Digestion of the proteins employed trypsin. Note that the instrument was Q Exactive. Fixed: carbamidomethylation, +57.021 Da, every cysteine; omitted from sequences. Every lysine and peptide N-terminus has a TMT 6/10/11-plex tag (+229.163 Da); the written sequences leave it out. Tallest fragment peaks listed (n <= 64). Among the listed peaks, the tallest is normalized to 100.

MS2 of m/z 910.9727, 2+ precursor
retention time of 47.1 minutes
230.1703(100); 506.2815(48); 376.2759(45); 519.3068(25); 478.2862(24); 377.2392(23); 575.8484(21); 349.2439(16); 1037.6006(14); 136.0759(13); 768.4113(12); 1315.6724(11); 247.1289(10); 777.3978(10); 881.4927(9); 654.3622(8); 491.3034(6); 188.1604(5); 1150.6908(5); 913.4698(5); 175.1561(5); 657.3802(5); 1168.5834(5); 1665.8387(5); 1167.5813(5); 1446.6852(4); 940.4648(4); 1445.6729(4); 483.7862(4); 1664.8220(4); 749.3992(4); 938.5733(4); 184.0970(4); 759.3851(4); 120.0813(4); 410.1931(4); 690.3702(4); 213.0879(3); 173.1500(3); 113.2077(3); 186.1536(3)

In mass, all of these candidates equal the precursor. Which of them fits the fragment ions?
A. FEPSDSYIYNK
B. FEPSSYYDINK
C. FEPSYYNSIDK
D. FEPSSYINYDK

Option D, FEPSSYINYDK.

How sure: very high
Ion assignments:
376.2759 y1
491.3034 y2
654.3622 y3
768.4113 y4
881.4927 y5
1315.6724 y9
377.2392 b1
506.2815 b2
690.3702 b4
777.3978 b5
940.4648 b6
1167.5813 b8
1445.6729 b10
759.3851 b5-18
349.2439 a1
478.2862 a2
749.3992 a5
120.0813 F immonium
136.0759 Y immonium
230.1703 tag ion
1168.5834 b8 13C
1446.6852 b10 13C